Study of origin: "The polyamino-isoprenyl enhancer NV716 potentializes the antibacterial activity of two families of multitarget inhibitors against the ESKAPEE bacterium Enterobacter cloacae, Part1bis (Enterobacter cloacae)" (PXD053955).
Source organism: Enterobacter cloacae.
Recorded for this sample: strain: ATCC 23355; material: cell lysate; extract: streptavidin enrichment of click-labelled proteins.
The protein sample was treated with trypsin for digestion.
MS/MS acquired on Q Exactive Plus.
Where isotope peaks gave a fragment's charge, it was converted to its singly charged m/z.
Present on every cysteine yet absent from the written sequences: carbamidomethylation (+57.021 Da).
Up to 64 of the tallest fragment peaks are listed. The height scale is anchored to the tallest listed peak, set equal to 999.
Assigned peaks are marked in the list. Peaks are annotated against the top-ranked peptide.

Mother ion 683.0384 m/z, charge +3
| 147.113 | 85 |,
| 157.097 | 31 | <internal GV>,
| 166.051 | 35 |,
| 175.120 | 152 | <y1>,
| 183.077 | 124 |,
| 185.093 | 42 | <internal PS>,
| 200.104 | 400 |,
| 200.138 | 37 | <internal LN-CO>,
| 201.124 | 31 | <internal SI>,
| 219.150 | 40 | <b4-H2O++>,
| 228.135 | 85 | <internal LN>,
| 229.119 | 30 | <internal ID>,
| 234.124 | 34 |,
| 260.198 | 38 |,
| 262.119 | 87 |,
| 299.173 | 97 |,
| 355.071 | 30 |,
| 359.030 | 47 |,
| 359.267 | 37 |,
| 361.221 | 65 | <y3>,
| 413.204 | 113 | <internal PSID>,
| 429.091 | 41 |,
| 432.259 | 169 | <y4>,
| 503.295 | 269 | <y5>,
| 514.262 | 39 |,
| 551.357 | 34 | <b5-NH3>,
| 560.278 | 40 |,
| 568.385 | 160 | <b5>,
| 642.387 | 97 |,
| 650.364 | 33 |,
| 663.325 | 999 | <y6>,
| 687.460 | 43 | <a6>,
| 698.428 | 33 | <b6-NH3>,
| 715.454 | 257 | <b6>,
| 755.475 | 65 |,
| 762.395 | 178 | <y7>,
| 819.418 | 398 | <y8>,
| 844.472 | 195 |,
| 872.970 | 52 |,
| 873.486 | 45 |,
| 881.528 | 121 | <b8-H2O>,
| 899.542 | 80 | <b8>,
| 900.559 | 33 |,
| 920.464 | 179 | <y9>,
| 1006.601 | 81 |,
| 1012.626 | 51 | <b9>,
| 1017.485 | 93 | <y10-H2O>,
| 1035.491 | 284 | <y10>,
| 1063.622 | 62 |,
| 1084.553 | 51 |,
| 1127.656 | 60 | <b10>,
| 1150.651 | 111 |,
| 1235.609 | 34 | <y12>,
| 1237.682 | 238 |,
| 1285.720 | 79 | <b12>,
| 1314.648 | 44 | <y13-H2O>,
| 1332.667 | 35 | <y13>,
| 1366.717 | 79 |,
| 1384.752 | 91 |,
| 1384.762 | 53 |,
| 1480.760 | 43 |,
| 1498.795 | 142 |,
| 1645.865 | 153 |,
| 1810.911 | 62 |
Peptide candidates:
* KVLNIFPSIDTGVCAASVR: 0.99
Modified residues: only the fixed ones | Elemental formula: C90H151N25O27S | Precursor error: +0.1 ppm | Share of listed intensity explained: 60% | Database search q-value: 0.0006 | Observed mass: 2046.093 Da | Residues whose order the peaks leave open: K1-I5, S17-V18